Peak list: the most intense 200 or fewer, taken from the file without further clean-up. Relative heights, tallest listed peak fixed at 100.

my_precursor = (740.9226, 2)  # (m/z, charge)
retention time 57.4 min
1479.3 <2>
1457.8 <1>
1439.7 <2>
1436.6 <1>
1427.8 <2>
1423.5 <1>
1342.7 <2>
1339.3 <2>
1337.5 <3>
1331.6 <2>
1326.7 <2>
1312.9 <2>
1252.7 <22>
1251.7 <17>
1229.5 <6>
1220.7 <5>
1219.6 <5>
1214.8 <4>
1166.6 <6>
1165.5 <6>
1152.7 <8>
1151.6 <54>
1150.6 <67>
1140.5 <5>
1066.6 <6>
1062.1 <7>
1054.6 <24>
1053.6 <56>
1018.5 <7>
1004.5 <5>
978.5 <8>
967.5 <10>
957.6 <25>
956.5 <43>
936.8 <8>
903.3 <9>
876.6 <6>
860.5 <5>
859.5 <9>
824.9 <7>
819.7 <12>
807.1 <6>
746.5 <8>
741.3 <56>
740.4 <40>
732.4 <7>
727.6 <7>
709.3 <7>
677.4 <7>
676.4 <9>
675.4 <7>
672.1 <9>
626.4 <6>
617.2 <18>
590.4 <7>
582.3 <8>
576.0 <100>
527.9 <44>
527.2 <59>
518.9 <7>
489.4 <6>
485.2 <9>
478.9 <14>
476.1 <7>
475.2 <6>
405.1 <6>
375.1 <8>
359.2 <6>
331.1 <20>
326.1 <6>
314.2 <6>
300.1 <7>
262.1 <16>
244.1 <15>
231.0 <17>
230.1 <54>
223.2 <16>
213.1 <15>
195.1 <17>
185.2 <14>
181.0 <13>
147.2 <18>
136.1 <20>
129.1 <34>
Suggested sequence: TQTPPPLASLNITK, confident, 99%
Modifications: none
Molecular formula: C66H113N17O21
Calculated mass: 1479.8297 Da
Matched intensity: 53%
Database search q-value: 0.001
Assignments: 129.1 = y1-H2O, 147.2 = y1, 213.1 = b2-NH3, 230.1 = b2, 314.2 = b3-NH3, 331.1 = b3, 475.2 = y4, 478.9 = y9 2+, 527.2 = y10 2+, 576.0 = y11 2+, 626.4 = y12 2+, 675.4 = y6, 746.5 = y7, 859.5 = y8, 860.5 = y8 isotope, 956.5 = y9, 957.6 = y9 isotope, 978.5 = a10, 1053.6 = y10, 1054.6 = y10 isotope, 1150.6 = y11, 1151.6 = y11 isotope, 1251.7 = y12

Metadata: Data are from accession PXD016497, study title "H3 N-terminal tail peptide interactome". Species sampled: Xenopus laevis. Proteins were proteolysed with trypsin. Spectra were recorded on Orbitrap Fusion using HCD fragmentation. Low-resolution MS/MS; allow 0.5 m/z on fragment masses.